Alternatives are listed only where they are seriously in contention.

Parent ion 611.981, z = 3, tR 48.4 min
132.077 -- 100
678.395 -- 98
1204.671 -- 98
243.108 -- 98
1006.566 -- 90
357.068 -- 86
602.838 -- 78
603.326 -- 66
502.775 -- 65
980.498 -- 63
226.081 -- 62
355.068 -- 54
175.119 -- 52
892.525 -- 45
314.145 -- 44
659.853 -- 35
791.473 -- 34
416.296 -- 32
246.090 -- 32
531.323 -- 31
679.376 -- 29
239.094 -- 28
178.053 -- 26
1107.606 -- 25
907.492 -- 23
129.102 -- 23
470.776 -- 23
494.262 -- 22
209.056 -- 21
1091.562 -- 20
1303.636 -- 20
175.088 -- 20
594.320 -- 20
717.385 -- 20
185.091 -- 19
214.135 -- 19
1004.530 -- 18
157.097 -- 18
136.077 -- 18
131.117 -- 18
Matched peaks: y1 +R 175.119, y3 +IK 416.296, y4 +D 531.323, y5 +F 678.395, y6 +I 791.473, y7 +T 892.525, y8 +N 1006.566, y9 +T 1107.606, y10 +P 1204.671, y10++ 602.838, y11++ +N 659.853, b2 +NQ 243.108, b3 +A 314.145, y10-NH3++ 594.320, b2-NH3 226.081, MN internal 246.090
Proposed sequence: NQAAMNPTNTIFDIKR - 99%
Elemental formula: C78H128N24O25S | Matched intensity: 52% | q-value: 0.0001 | Protein: Endoplasmic reticulum chaperone BIP (ASPBRDRAFT_42852, A0A1L9UIM5) | Position in protein: 60-75 | Species: Aspergillus brasiliensis | Observed mass: 1832.921 Da | Order not fixed by the main ion series: N1-Q2, A4-M5, I14-K15

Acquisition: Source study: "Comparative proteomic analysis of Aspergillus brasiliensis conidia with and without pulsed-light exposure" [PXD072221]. The sample was prepared from Aspergillus brasiliensis CBS 101740. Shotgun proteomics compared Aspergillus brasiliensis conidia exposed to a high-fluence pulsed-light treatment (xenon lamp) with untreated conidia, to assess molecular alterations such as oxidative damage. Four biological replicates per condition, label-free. Protein cleavage by trypsin. Note that the instrument was Q Exactive HF.